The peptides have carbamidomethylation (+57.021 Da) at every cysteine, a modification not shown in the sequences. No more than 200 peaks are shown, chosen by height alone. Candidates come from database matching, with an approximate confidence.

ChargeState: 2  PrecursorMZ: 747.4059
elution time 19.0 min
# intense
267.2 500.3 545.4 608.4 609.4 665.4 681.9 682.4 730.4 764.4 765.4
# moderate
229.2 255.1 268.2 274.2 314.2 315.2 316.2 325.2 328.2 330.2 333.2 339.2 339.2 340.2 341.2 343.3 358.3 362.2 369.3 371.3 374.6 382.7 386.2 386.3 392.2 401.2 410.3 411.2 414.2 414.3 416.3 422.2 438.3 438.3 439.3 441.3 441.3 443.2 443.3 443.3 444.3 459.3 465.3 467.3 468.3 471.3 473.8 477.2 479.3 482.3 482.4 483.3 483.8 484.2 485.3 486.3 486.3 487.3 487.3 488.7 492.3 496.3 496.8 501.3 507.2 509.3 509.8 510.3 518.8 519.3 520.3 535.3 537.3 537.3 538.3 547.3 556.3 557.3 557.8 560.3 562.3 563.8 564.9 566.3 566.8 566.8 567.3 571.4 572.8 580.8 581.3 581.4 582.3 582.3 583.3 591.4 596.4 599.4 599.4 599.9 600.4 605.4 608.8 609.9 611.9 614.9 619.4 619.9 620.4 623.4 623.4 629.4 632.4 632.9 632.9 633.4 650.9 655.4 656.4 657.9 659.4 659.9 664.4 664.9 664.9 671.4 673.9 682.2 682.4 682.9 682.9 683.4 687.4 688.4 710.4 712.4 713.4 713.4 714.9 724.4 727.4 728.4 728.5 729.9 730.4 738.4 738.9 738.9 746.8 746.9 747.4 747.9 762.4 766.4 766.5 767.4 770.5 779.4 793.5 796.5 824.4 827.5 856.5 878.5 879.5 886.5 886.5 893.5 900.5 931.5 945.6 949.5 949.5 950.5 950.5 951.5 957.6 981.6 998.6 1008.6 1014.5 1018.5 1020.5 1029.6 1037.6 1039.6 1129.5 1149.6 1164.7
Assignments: {"545.4": "y5", "730.4": "y8", "886.5": "y10", "957.6": "y11", "339.2": "b3", "438.3": "b4", "537.3": "b5", "608.4": "b6", "665.4": "b7", "764.4": "b8", "878.5": "b10", "949.5": "b11", "1149.6": "b13", "681.9": "b15^2+", "328.2": "y3-17", "441.3": "y4-17", "599.4": "y6-17", "655.4": "y7-18", "656.4": "y7-17", "712.4": "y8-18", "713.4": "y8-17", "1039.6": "y12-17", "519.3": "b5-18", "591.4": "b6-17", "931.5": "b11-18", "1018.5": "b12-18", "410.3": "a4", "509.3": "a5", "738.4": "p-18^2+", "765.4": "b8 isotope", "879.5": "b10 isotope"}
Top candidate: HSNVVAGVGGASLNVL - 0.99
PTMs: none
Species: Saccharomyces cerevisiae
Measured neutral mass: 1492.797 Da
Peptide ends: one end was not made by the enzyme
Stretches of unproven order: H1-N3, S12-L13, N14-V15

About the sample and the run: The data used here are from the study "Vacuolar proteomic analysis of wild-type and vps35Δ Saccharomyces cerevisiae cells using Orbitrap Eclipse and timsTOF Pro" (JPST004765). Taxon: Saccharomyces cerevisiae. Label-free proteomics of vacuoles isolated from wild-type and vps35Δ (retromer-deficient) Saccharomyces cerevisiae BY4741 cells harvested at stationary phase. The aim is to identify retromer cargoes that accumulate on vacuoles when retromer fails and that promote vacuolar membrane curvature linked to lipid droplet degradation. Sample conditions: strain: BY4741; material: isolated vacuoles; genotype: wild type; time: stationary phase. The peptides come from proteins digested with trypsin. Expect fragment mass errors of up to 0.5 m/z.